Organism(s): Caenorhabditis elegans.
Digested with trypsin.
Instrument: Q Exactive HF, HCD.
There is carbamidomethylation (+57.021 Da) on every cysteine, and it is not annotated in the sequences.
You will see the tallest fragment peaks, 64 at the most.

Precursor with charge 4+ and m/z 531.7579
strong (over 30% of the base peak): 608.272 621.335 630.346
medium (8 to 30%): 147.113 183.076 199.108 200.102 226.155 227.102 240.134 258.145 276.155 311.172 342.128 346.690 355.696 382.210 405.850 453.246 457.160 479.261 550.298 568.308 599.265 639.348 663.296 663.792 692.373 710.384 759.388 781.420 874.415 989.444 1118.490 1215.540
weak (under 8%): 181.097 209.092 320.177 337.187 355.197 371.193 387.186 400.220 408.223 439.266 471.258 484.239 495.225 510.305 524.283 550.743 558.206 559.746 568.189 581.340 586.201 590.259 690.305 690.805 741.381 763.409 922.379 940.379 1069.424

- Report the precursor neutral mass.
  Multiplying (m/z − 1.00728) by 4 gives a neutral mass of 2123.002 Da.

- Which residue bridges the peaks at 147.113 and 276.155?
  Observed 129.042, residue mass 129.043, matched to glutamate (E).

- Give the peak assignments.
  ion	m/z
y1	147.113
b2-18	183.076
int PE-28	199.108
int AQ	200.102
int PE-18	209.092
int KP	226.155
int PE	227.102
b5-18^2+	240.134
y2-18	258.145
y2	276.155
b3-18	311.172
b7^2+	320.177
int EPK-18	337.187
int PED	342.128
b8-18^2+	346.690
int EPK	355.197
b8^2+	355.696
y6-18^2+	371.193
b9-18^2+	382.210
y3-18	387.186
y10^3+	405.850
b4-18	408.223
int PAAAAA	453.246
int PEDD	457.160
b5-18	479.261
int EPKE	484.239
y8^2+	495.225
b6-18	550.298
y9-18^2+	550.743
y9^2+	559.746
b6	568.308
int PEDDE	586.201
y10-18^2+	599.265
y10^2+	608.272
b7-18	621.335
y5	630.346
b7	639.348
y11-18^2+	663.296
y11-17^2+	663.792
b8-18	692.373
b8	710.384
y6-18	741.381
y6	759.388
b9-18	763.409
b9	781.420
y7	874.415
y8	989.444
y9	1118.490
y10	1215.540

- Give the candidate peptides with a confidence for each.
  EAKPAAAAAQPEDDEPKEEK (very high)

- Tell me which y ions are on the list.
  y1, y2, y5, y6, y7, y8, y9 and y10.

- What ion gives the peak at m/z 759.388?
  m/z: 759.388 | Ion: y6 | Description: the last 6 residues (EPKEEK), charge 1+

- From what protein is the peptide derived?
  Probable elongation factor 1-gamma (eef-1G, P54412), residues 219 to 238.

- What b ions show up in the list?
  b6, b7, b8 and b9.